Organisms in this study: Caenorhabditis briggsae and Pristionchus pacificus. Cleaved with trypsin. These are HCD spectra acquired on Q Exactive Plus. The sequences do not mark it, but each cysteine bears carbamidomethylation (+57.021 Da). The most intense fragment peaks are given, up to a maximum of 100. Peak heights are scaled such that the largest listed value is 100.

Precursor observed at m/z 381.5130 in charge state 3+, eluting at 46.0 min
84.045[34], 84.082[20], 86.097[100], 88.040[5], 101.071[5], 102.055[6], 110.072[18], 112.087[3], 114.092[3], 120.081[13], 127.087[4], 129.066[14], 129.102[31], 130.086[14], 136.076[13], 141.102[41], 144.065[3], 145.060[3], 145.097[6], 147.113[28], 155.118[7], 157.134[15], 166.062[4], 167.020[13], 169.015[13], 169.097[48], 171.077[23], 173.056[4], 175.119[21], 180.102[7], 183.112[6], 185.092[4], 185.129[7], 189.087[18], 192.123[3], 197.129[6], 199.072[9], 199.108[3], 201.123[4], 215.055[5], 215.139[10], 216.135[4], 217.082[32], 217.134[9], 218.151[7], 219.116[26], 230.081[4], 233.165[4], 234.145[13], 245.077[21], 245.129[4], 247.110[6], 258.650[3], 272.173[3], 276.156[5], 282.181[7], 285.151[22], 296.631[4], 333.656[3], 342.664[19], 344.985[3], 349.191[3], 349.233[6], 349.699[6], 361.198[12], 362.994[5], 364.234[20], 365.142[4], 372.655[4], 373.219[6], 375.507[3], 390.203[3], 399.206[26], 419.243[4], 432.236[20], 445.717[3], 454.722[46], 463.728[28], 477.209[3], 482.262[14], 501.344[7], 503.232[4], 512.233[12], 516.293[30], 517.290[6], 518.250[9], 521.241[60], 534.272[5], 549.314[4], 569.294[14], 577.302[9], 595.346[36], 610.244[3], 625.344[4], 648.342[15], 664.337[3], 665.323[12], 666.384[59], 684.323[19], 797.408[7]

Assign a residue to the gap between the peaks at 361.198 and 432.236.
Spacing 71.038 -> alanine (A), residue mass 71.037.

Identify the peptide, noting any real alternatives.
TDELDHAWR
Assignment confidence: 0.99
Competing matches: nothing close

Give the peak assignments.
84.045 imm E-H2O, 86.097 imm L/I, 88.040 imm D, 102.055 imm E, 110.072 imm H, 112.087 imm R-NH3, 175.119 y1, 189.087 a2, 199.072 b2-H2O, 217.082 b2, 285.151 y4++, 333.656 y5-H2O++, 342.664 y5++, 361.198 y2, 375.507 precursor-H2O+++, 390.203 y6-H2O++, 399.206 y6++, 432.236 y3, 454.722 y7-H2O++, 463.728 y7++, 512.233 y8-H2O++, 521.241 y8++, 569.294 y4, 684.323 y5, 797.408 y6

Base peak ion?
mz=86.097; ion=imm L/I; description=the immonium ion of leucine or isoleucine

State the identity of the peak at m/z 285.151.
That peak, m/z 285.151, is y4++: the last 4 residues (HAWR), charge 2+.